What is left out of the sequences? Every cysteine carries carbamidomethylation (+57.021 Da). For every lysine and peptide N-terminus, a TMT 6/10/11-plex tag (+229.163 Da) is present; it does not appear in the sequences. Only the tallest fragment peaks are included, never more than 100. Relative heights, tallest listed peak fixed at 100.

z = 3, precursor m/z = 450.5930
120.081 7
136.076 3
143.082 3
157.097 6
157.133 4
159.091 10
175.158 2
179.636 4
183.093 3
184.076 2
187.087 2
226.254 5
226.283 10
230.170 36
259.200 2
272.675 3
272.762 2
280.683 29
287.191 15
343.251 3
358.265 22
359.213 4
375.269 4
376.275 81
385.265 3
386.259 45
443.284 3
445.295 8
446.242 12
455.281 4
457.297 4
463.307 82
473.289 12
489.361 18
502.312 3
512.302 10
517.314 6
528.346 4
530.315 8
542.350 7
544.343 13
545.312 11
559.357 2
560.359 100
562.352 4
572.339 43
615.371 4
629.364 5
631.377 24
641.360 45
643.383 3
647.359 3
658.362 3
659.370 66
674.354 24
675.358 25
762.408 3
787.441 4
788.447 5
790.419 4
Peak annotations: imm W = 159.091, tag ion = 230.170, y3^2 = 280.683, b1 = 287.191, a2 = 358.265, y1 = 376.275, b2 = 386.259, y2-18 = 445.295, y2 = 463.307, y3-18 = 542.350, a3 = 544.343, y3 = 560.359, b3 = 572.339, a4 = 631.377, b4-18 = 641.360, b4 = 659.370
Putative peptide: GVWSMPSK [99%]
Mods: only the fixed ones
Elemental formula: C56[13C]8H102N12[15N]2O15S
Calculated monoisotopic mass: 1348.7579 Da
Mass error: -0.5 ppm
Protein: Palmitoyl-protein thioesterase ABHD10, mitochondrial (ABHD10, Q9NUJ1)
Position in protein: 201-208
Neutral mass: 1348.757 Da
Order not fixed by the main ion series: none

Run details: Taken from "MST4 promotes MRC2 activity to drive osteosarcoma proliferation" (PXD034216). The origin of the sample is Homo sapiens. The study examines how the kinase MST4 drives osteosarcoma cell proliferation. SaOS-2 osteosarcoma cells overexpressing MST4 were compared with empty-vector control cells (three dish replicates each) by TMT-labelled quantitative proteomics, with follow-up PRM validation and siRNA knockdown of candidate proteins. Sample details: strain: SaOS-2; material: osteosarcoma cells; tmt mix: MST4 overexpression and empty vector control, three replicates each. Proteolysis was carried out with trypsin. The instrument in this experiment was Orbitrap Fusion; ions were fragmented by HCD.